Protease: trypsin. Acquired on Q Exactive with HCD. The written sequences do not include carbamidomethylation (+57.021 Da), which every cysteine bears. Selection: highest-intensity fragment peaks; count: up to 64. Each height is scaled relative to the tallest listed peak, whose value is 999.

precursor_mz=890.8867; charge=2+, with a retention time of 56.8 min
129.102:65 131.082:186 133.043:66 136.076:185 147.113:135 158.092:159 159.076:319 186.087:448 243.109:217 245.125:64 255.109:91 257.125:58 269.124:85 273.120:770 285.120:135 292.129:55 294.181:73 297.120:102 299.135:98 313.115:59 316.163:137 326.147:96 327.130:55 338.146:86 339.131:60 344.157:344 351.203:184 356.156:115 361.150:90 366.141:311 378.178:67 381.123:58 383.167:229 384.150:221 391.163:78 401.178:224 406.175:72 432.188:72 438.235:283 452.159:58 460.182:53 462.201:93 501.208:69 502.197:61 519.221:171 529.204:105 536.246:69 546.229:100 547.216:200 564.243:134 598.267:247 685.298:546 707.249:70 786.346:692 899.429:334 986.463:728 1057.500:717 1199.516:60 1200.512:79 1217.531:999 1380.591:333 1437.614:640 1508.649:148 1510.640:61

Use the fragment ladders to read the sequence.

Precursor at m/z 890.8867 and 2+, hence neutral mass 1779.759 Da.

The y ions, taken from the C-terminus, build up from water plus a proton (19.018):
y1 147.113: +128.095 = K
y2 294.181: +147.068 = F
y3 351.203: +57.022 = G
y4 438.235: +87.032 = S
y5 598.267: +160.032 = C(+57.02)
y6 685.298: +87.031 = S
y7 786.346: +101.048 = T
y8 899.429: +113.083 = L/I
y9 986.463: +87.034 = S
y10 1057.500: +71.037 = A
y11 1217.531: +160.031 = C(+57.02)
y12 1380.591: +163.060 = Y
y13 1437.614: +57.023 = G
y14 1508.649: +71.035 = A
Gap from the last y ion to MH+: 272.12 = unidentified residues

b series, N-terminal residue first, counted from a proton (1.007):
b2 159.076: +158.069 = a gap, perhaps A + S, or G + T
b3 273.120: +114.044 = N
b4 344.157: +71.037 = A
b5 401.178: +57.021 = G
b6 564.243: +163.065 = Y

What the steps support is {158.069}NAGYCASLTSCSGFK; they leave the rest open. L is written for L/I.

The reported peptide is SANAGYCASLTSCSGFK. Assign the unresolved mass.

SA weighs 158.069, for the gap of 158.069.
Peptide mass: 1779.756 Da (calculated).

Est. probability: 0.99
Marked peaks:
129.102	y1-18
131.082	a2
133.043	imm C(cam)
136.076	imm Y
147.113	y1
158.092	internal AN-28
159.076	b2
186.087	internal AN
243.109	internal NAG
245.125	a3
255.109	b3-18
257.125	internal ANA
273.120	b3
292.129	internal AGY
294.181	y2
316.163	a4
326.147	b4-18
327.130	b4-17
344.157	b4
351.203	y3
381.123	internal GYC
383.167	b5-18
384.150	b5-17
401.178	b5
406.175	internal NAGY
432.188	internal CASL
438.235	y4
452.159	internal AGYC
462.201	internal LTSC
536.246	a6
546.229	b6-18
547.216	b6-17
564.243	b6
598.267	y5
685.298	y6
707.249	b7-17
786.346	y7
899.429	y8
986.463	y9
1057.500	y10
1199.516	y11-18
1200.512	y11-17
1217.531	y11
1380.591	y12
1437.614	y13
1508.649	y14